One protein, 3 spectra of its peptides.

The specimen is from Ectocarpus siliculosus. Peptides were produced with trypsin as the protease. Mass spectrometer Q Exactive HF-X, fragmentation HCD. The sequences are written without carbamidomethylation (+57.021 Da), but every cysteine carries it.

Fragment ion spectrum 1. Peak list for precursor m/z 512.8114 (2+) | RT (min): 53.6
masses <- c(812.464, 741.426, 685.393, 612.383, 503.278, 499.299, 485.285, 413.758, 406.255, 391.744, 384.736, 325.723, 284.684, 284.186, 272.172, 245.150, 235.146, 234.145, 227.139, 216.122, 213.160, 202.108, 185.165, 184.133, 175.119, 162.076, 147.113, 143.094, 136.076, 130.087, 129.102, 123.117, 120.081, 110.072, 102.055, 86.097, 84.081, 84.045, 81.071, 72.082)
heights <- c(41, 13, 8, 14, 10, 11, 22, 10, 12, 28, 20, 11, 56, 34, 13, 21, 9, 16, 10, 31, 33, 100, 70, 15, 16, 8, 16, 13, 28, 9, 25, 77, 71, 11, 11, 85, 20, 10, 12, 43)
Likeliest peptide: VLAELQVPR, confident
Marked peaks:
imm. V	72.082
imm. E-H2O	84.045
imm. L/I	86.097
imm. E	102.055
y1	175.119
a2	185.165
b2	213.160
y2	272.172
y4	499.299
y5	612.383
y6	741.426
y7	812.464

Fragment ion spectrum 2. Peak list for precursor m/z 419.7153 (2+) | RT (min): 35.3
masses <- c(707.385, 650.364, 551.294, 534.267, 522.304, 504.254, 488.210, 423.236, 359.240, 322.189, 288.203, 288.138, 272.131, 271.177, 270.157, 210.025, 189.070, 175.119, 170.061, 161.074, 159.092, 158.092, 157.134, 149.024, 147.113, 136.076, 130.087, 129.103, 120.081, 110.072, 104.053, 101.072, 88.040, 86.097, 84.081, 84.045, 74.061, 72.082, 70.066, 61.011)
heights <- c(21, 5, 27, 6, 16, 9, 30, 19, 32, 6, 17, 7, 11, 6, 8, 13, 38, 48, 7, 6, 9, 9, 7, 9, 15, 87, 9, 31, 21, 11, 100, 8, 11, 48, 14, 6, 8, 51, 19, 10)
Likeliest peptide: MGVQTFR, confident
Marked peaks:
imm. V	72.082
imm. T	74.061
imm. Q-NH3	84.045
imm. Q	101.072
imm. M	104.053
imm. F	120.081
y1-NH3	158.092
a2	161.074
y1	175.119
b2	189.070
b3	288.138
y2	322.189
y3	423.236
y4-NH3	534.267
y4	551.294
y5	650.364
y6	707.385

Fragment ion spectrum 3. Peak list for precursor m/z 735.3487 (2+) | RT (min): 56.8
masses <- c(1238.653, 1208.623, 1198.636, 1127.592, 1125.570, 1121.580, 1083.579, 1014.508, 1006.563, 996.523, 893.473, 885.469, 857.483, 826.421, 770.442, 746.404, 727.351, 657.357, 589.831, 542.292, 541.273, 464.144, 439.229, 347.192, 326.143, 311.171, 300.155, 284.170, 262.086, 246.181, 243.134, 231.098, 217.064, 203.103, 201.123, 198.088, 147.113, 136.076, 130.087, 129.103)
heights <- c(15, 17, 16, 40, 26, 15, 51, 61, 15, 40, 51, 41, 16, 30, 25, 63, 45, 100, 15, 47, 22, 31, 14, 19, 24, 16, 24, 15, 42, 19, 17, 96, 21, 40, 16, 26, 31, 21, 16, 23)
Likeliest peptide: M(+15.99)NSDLFGGTDAVVK, confident
Marked peaks:
y1-H2O	129.103
y1-NH3	130.087
y1	147.113
b2-CH4SO	198.088
y2	246.181
b2	262.086
b4	464.144
y8	746.404
y9	893.473
y10	1006.563
y11	1121.580
y12	1208.623
Likely interfering peptide: TEIEGLVWGEAHK [z=2] - b2 231.098, y2 284.170, y5 541.273, y6 727.351, y7 826.421, y9 996.523, y10 1125.570, y11 1238.653

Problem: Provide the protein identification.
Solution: Coatomer subunit alpha (CPC23, D8LL95).

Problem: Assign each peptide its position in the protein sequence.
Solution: MNSDLFGGTDAVVK (188-201), MGVQTFR (285-291), VLAELQVPR (498-506).

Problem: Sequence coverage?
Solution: 2%, that is 30 of 1258 residues.